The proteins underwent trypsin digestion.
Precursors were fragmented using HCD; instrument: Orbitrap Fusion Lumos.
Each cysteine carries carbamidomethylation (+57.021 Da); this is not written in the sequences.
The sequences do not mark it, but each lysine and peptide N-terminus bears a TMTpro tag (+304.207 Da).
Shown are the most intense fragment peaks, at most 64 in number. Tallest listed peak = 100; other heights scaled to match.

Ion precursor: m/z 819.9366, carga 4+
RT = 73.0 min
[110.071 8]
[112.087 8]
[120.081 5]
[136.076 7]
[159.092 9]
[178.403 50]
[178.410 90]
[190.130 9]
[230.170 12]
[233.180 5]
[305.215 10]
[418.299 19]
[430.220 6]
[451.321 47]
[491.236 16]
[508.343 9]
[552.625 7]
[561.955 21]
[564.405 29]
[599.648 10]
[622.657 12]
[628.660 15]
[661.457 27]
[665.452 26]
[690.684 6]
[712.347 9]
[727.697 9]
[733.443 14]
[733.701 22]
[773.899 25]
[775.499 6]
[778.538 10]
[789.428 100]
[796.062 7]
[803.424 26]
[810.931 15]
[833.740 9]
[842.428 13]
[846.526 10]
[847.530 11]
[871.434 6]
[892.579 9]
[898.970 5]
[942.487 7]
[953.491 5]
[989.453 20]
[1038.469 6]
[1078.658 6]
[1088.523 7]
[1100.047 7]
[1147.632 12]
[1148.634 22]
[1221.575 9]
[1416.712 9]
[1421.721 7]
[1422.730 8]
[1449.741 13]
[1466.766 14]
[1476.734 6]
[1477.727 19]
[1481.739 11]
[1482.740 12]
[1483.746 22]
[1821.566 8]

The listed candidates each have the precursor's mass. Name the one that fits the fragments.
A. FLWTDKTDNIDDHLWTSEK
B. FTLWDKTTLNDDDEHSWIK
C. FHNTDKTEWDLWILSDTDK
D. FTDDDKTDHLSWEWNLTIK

FTDDDKTDHLSWEWNLTIK (D). Match counts for b and y ions: 2 for A, 3 for B, 3 for C and 18 for D.

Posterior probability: 99%
Ions assigned:
mz,ion
451.321,y1 +K
564.405,y2 +I
665.452,y3 +T
778.538,y4 +L
892.579,y5 +N
1078.658,y6 +W
773.899,b8++
842.428,b9++ +H
561.955,b9+++
898.970,b10++ +L
599.648,b10+++
942.487,b11++ +S
628.660,b11+++
690.684,b12+++ +W
1100.047,b13++ +E
733.701,b13+++
833.740,b15+++ +WN
871.434,b16+++ +L
110.071,imm(H)
120.081,imm(F)
159.092,imm(W)
305.215,cleaved tag